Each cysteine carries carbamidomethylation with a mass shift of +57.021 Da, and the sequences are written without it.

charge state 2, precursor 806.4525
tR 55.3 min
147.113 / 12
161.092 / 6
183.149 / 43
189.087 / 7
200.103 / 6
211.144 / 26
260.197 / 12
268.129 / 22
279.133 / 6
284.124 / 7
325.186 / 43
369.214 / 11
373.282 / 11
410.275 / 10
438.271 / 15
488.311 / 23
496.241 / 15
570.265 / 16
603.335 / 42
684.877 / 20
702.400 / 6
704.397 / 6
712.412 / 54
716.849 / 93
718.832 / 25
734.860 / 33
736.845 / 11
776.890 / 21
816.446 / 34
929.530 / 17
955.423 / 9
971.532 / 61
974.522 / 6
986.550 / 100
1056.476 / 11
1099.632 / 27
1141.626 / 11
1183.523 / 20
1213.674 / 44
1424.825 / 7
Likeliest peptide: TSPINLGLNVN[+0.9840]DLLK [0.99]
Theoretical neutral mass: 1610.8879 Da; Precursor mass error: +1.6 ppm; Bonds covered: 12 of 14; Measured neutral mass: 1610.890 Da
Fragment ions:
986.550 y(9)
712.412 y(13)^2+
1213.674 y(11)
325.186 internal PIN
183.149 internal PI-28
603.335 y(5)
816.446 y(7)
1099.632 y(10)
211.144 internal PI
488.311 y(4)
268.129 b(3)-18
929.530 y(8)
438.271 internal PINL
496.241 b(5)-17
147.113 y(1)
260.197 y(2)
373.282 y(3)
189.087 b(2)
702.400 y(6)
161.092 a(2)

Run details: Source species: Homo sapiens. Enzyme: trypsin. Fragmentation: HCD.